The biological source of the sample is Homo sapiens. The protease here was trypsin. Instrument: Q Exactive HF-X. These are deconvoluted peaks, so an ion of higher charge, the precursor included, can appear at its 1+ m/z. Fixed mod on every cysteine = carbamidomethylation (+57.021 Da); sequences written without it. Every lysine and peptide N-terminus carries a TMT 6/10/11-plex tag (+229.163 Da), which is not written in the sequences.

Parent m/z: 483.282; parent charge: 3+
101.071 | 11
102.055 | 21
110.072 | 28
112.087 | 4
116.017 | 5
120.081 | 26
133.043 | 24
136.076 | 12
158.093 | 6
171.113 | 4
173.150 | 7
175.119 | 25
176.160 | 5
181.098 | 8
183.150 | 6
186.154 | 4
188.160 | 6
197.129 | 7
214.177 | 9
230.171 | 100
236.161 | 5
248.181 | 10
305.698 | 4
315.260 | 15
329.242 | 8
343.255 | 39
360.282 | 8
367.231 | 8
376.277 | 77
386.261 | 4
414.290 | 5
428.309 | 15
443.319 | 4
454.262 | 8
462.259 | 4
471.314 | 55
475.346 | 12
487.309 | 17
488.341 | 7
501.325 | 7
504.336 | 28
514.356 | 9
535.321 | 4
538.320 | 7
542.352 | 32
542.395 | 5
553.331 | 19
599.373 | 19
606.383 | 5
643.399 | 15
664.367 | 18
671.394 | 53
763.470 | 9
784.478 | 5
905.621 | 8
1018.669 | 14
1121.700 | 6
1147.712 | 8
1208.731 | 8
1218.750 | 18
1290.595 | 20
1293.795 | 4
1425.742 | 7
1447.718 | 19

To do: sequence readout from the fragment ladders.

Precursor record: m/z 483.282 | charge 3+ | neutral mass 1446.824 Da.

y ions, from the C-terminus, starting at water plus a proton (19.018):
y1 376.277: +357.259 = K(+229.16)
y2 504.336: +128.059 = Q
y3 664.367: +160.031 = C(+57.02)
Mass difference, last y ion to MH+: 783.46 = a gap (residues unknown)

Here is the b series, read from the N-terminus and starting from a proton (1.007):
b1 343.255: +342.248 = L/I with the terminal +229.16
b2 471.314: +128.059 = Q
b3 542.352: +71.038 = A
b4 671.394: +129.042 = E
b5 784.478: +113.084 = L/I
(MH+ - H2O) less the final b ion: 645.34 = a gap (residues unknown)

The matched sequence, LQAELCQK, has a theoretical mass of 1446.827 Da. Telling L from I takes more than these masses.

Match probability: 99%
Fragment matches: 376.28 y(1); 504.34 y(2); 664.37 y(3); 343.26 b(1); 471.31 b(2); 542.35 b(3); 671.39 b(4); 784.48 b(5); 487.31 y(2)-NH3; 315.26 a(1); 443.32 a(2); 514.36 a(3); 643.40 a(4); 101.07 imm(Q); 102.06 imm(E); 133.04 imm(C(cam)); 230.17 cleaved tag